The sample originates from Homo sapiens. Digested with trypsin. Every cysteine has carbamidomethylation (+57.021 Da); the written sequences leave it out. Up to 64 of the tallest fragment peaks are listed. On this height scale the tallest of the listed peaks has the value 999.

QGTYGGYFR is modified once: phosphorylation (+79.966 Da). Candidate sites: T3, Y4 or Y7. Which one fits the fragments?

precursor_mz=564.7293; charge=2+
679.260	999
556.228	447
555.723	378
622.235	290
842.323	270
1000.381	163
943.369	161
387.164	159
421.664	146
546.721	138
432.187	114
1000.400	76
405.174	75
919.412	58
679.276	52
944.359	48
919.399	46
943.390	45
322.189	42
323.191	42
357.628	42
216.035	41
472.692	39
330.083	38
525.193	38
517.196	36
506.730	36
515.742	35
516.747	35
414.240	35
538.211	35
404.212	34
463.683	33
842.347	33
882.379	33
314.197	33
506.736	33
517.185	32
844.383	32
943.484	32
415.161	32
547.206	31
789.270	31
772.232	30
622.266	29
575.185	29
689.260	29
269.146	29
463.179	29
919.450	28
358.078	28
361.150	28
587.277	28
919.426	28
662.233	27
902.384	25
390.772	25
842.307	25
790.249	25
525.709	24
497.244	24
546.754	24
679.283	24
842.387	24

On the basis of y4 at 622.235 and y5 at 679.260, the site that fits is Y7, not Y4. The ions y4 at 622.235, y5 at 679.260 and y6 at 842.323 fit Y7 and not T3. Modified at Y7: QGTYGGY(+79.97)FR.

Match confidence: very high
Ions assigned: 679.260 [y5], 556.228 [prec-H2O^2 M+1], 555.723 [prec-H2O^2], 622.235 [y4], 842.323 [y6], 943.369 [y7], 421.664 [y6^2], 432.187 [b4-H2O], 1000.400 [y8], 322.189 [y2], 515.742 [prec-H3PO4^2], 463.683 [y7-NH3^2], 547.206 [b6-NH3], 789.270 [b7-H2O], 463.179 [y7-H2O^2], 358.078 [int. GGY(+79.97)], 662.233 [y5-NH3], 790.249 [b7-NH3]